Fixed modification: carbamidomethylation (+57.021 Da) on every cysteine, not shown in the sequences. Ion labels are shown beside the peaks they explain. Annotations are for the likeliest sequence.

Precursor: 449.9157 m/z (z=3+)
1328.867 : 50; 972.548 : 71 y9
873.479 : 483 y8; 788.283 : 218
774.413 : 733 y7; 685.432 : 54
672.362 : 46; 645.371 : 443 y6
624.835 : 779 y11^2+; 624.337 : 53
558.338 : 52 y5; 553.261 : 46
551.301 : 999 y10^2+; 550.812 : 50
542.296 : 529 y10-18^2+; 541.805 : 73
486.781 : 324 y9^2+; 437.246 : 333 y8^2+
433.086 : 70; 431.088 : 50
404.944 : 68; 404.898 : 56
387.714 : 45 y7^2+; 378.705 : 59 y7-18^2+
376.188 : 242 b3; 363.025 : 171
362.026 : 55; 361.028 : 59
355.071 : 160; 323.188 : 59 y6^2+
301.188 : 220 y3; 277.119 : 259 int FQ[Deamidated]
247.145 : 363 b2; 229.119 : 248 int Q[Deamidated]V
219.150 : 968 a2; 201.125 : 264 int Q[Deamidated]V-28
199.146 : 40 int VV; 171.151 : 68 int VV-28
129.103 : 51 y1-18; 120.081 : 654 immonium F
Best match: VFQ[Deamidated]VVESTRPGK (high, 99%)
PTMs: deamidation on Q3
Molecular formula: C60H98N16O19
Calculated monoisotopic mass: 1346.7194 Da
Error: +4.3 ppm
Protein: Heparanase (HPSE, Q9Y251)
Species: Homo sapiens
Observed mass: 1346.725 Da
Order taken from the database: T8-R9, P10-K12

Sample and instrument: The sample material stems from Homo sapiens. Proteins were digested with trypsin. Fragment ions were generated by HCD.